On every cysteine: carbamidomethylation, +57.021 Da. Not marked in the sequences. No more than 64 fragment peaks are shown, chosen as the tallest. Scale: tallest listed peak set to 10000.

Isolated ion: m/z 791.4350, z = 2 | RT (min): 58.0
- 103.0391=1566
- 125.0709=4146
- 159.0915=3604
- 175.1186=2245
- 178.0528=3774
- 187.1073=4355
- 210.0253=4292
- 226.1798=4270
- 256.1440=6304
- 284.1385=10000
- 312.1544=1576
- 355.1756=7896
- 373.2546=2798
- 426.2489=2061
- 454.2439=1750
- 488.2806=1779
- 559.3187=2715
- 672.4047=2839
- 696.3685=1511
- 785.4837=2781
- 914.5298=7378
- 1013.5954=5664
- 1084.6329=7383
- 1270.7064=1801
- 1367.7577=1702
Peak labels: 284.14 internal PW | 355.18 internal PWA | 1084.63 y10 | 914.53 y8 | 256.14 internal PW-CO | 1013.60 y9 | 187.11 a2 | 159.09 imm W | 672.40 y6 | 373.25 y3 | 785.48 y7 | 559.32 y5 | 175.12 y1 | 1270.71 y11 | 488.28 y4 | 454.24 internal VPWA | 1367.76 y12 | 312.15 b3 | 696.37 internal PWAVEL
Call: DVPWAVELLADVVR - 0.99
PTMs: none
Chemical formula: C73H116N18O21
Monoisotopic mass: 1580.8562 Da
Mass error: -0.5 ppm
Backbone bonds with an ion: 11 of 13
Residues whose order the peaks leave open: D1-V2

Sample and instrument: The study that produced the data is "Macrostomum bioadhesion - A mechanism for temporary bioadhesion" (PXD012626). The specimen is from Macrostomum lignano. Sample details: strain: DV1; material: adhesive footprints. Digestion of the proteins employed trypsin. Setup: Q Exactive, HCD.